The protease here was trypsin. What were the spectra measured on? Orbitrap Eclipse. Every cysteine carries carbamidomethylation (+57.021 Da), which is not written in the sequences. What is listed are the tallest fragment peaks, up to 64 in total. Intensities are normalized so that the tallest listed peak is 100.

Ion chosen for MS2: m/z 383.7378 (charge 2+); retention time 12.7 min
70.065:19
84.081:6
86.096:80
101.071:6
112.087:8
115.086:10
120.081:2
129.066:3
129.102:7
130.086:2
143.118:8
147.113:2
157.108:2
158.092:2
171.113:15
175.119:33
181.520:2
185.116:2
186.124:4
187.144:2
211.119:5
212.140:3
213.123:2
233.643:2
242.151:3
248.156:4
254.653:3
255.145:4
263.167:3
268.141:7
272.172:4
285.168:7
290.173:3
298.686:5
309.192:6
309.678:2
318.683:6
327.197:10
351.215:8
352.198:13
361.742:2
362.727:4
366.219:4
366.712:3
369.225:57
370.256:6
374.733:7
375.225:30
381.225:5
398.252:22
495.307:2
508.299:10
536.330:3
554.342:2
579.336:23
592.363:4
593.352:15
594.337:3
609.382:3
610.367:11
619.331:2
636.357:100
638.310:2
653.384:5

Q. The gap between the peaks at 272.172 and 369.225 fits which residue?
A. Gap of 97.053 observed, consistent with residue mass 97.053 for proline (P).

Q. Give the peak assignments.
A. 70.065: imm(P), 86.096: imm(L/I), 101.071: int GA-CO, 112.087: imm(R-NH3), 129.066: int GA, 143.118: a2, 157.108: y1-H2O, 158.092: y1-NH3, 171.113: b2, 175.119: y1, 242.151: b3, 248.156: b5++, 254.653: y4-NH3++, 255.145: y2-NH3, 263.167: y4++, 272.172: y2, 285.168: int GAR, 290.173: y5-NH3++, 298.686: y5++, 318.683: y6-NH3++, 327.197: y6++, 351.215: y3-H2O, 352.198: y3-NH3, 369.225: y3, 370.256: a4, 374.733: precursor-H2O++, 375.225: precursor-NH3++, 381.225: b4-NH3, 398.252: b4, 495.307: b5, 508.299: y4-NH3, 579.336: y5-NH3, 592.363: b6, 636.357: y6-NH3, 653.384: y6

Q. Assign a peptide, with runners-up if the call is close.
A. LGARPPR
ID confidence: 0.99
Other contenders: n/a

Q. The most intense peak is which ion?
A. The signal at m/z 636.357 corresponds to y6-NH3, namely the last 6 residues (GARPPR), charge 1+ after loss of ammonia.

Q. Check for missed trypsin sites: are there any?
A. Count: 0.